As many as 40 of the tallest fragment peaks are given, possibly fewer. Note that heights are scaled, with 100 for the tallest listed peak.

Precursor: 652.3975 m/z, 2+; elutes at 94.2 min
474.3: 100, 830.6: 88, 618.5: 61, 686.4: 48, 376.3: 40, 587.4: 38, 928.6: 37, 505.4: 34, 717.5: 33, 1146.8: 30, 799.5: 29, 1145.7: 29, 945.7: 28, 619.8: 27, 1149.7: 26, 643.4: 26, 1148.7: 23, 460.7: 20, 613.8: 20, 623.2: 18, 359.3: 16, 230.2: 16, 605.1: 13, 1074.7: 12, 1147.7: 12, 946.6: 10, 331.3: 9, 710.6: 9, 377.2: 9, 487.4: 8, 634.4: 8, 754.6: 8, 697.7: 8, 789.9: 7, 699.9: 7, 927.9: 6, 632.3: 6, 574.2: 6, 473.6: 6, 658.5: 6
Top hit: (+229.16)-EDLVLEK(+229.16), high
Molecular formula: C53[13C]8H104N10[15N]2O18; Theoretical neutral mass: 1302.7801 Da; Share of listed intensity explained: 67%; Cleavages seen: 6 of 6; Species: Homo sapiens
Identified fragments:
376.3 y1
505.4 y2
618.5 y3
717.5 y4
830.6 y5
945.7 y6
473.6 y6++
359.3 b1
474.3 b2
587.4 b3
686.4 b4
799.5 b5
928.6 b6
487.4 y2-H2O
331.3 a1
658.5 a4
643.4 prec-H2O++
377.2 y1 isotope
946.6 y6 isotope

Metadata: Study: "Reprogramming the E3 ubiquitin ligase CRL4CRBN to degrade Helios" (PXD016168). Species sampled: Homo sapiens. Urea lysis, reduction/alkylation, methanol/chloroform precipitation, LysC/trypsin digestion, TMT 11-plex labelling, high-pH reversed-phase fractionation into 24 pooled fractions; nanoLC 190 min gradient on Orbitrap Fusion Lumos. Sample details: run type: fraction series; strain: Jurkat; material: cells; health: T-cell acute lymphoblastic leukemia cell line; time: 4 hours; tmt channels: vehicle (DMSO) x3, ALV1 1 µM, ALV2 1 µM; fraction: 13. Digestion was done with trypsin. Spectra from Orbitrap Fusion Lumos, fragmentation method CID. Fragments were measured at unit resolution, so match them within 0.5 m/z.